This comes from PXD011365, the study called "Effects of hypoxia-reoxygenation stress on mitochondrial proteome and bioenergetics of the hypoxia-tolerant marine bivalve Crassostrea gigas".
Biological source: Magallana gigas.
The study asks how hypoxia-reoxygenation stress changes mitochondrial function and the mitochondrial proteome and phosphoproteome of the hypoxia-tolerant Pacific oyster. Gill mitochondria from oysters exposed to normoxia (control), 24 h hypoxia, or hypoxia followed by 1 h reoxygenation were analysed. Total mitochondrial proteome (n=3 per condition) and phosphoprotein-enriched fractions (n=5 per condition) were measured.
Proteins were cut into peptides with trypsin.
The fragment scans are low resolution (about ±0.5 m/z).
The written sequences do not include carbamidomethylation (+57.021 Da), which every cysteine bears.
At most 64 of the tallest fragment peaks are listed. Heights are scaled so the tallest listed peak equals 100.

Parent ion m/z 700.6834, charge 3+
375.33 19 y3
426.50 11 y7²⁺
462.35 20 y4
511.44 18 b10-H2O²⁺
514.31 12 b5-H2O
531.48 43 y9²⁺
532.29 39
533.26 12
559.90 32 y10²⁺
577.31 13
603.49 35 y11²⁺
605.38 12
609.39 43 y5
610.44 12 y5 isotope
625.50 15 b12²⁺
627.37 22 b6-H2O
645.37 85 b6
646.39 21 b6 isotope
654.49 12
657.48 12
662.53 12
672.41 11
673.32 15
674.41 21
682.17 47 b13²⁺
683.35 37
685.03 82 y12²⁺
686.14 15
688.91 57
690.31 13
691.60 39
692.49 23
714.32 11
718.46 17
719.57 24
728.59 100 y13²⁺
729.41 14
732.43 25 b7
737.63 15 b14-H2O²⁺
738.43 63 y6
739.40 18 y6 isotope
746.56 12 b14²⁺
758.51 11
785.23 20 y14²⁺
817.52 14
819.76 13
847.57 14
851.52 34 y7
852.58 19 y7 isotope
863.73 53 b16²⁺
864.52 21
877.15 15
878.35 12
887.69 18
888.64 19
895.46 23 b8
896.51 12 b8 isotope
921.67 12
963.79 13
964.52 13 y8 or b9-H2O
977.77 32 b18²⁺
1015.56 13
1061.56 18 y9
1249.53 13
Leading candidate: TSDDLLSYSGPILEFSDIK
Confidence: 99%
PTMs: none
Chemical formula: C94H146N20O34
Share of listed intensity explained: 62%
Bond coverage: 12 of 18
Precursor neutral mass: 2099.028 Da
Residues the ladder does not order: T1-L5, P11-I12, D17-I18